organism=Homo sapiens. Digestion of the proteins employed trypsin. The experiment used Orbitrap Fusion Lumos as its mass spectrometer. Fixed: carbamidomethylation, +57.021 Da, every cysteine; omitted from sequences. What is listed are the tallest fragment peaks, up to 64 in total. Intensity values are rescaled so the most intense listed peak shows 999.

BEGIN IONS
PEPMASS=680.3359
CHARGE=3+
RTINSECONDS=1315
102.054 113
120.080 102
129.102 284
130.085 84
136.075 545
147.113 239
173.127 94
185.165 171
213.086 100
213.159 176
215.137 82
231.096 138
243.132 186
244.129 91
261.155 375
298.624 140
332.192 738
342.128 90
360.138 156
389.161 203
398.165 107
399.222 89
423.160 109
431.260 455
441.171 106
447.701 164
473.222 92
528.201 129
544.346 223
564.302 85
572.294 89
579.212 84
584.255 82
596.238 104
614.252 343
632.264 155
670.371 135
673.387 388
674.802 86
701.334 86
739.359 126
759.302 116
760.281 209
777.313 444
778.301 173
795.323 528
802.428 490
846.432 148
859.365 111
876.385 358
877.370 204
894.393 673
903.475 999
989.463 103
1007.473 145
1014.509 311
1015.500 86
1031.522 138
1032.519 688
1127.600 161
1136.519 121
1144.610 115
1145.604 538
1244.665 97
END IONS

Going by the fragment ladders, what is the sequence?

With a charge of 3+, the precursor at m/z 680.3359 amounts to 2037.986 Da as a neutral molecule.

Series: y; read from: C-terminus; start: water plus a proton (19.018):
y1 147.113: +128.095 = K
y2 261.155: +114.042 = N
y3 332.192: +71.037 = A
y4 431.260: +99.068 = V
y5 544.346: +113.086 = L/I
y6 673.387: +129.041 = E
y7 802.428: +129.041 = E
y8 903.475: +101.047 = T
y9 1032.519: +129.044 = possibly E
y10 1145.604: +113.085 = L/I
y11 1244.665: +99.061 = V
Interval from the last y ion to the full peptide (MH+): 794.33 = an unread stretch

The b ladder begins at 1.007 (a proton) and is read from the N-terminus:
b ion 632.264: +631.257 = an unread stretch
b ion 795.323: +163.059 = Y
b ion 894.393: +99.070 = V
b ion 1007.473: +113.080 = L/I
b ion 1136.519: +129.046 = possibly E

Sequence with mass gaps: [gap 631.257]YVL[gap 129.046]TEELVANK. Read L as L or I.

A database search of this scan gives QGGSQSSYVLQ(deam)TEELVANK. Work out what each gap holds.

The gap of 631.257 is QGGSQSS, calculated 631.256.
The gap of 129.046 is Q(deam), calculated 129.043.
Calculated mass 2037.985 Da; observed 2037.986 Da.

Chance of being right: 99%
Annotated peaks:
m/z 147.113: y1
m/z 261.155: y2
m/z 332.192: y3
m/z 431.260: y4
m/z 544.346: y5
m/z 673.387: y6
m/z 802.428: y7
m/z 903.475: y8
m/z 1032.519: y9
m/z 1145.604: y10
m/z 1244.665: y11
m/z 632.264: b7
m/z 795.323: b8
m/z 894.393: b9
m/z 1007.473: b10
m/z 1136.519: b11
m/z 129.102: y1-H2O
m/z 130.085: y1-NH3
m/z 244.129: y2-NH3
m/z 1014.509: y9-H2O
m/z 1015.500: y9-NH3
m/z 1127.600: y10-H2O
m/z 564.302: y10-H2O++
m/z 846.432: y15-H2O++
m/z 441.171: b5-NH3
m/z 528.201: b6-NH3
m/z 614.252: b7-H2O
m/z 777.313: b8-H2O
m/z 778.301: b8-NH3
m/z 876.385: b9-H2O
m/z 877.370: b9-NH3
m/z 989.463: b10-H2O
m/z 185.165: internal VL-CO
m/z 213.086: internal Q(deam)T-H2O
m/z 213.159: internal VL
m/z 215.137: internal LQ(deam)-CO
m/z 231.096: internal Q(deam)T
m/z 243.132: internal LQ(deam)
m/z 342.128: internal Q(deam)TE-H2O
m/z 360.138: internal Q(deam)TE
m/z 473.222: internal LQ(deam)TE
m/z 102.054: Imm-E
m/z 136.075: Imm-Y